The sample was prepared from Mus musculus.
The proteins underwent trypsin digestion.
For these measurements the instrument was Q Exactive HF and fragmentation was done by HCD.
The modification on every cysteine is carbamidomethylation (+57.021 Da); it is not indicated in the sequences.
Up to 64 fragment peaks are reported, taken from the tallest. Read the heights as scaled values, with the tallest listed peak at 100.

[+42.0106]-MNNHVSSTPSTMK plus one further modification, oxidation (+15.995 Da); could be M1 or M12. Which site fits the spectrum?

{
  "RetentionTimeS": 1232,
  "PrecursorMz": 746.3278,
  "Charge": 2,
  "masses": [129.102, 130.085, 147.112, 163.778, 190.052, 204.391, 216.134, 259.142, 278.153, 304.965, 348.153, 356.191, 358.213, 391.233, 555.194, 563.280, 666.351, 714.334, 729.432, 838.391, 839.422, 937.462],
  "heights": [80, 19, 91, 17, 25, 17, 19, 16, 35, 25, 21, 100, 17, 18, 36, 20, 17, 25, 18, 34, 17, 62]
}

Evidence: y2 at 278.153, b4 at 555.194 and y9 at 937.462. Fits M1. Does not fit M12. Site assignment: M1 ([+42.0106]-M[+15.9949]NNHVSSTPSTMK).

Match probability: 99%
Labelled peaks:
y1 147.11
y2 278.15
y5 563.28
y8 838.39
y9 937.46
b1 190.05
b4 555.19
y1-H2O 129.10
y1-NH3 130.09
precursor-CH4SO^2 714.33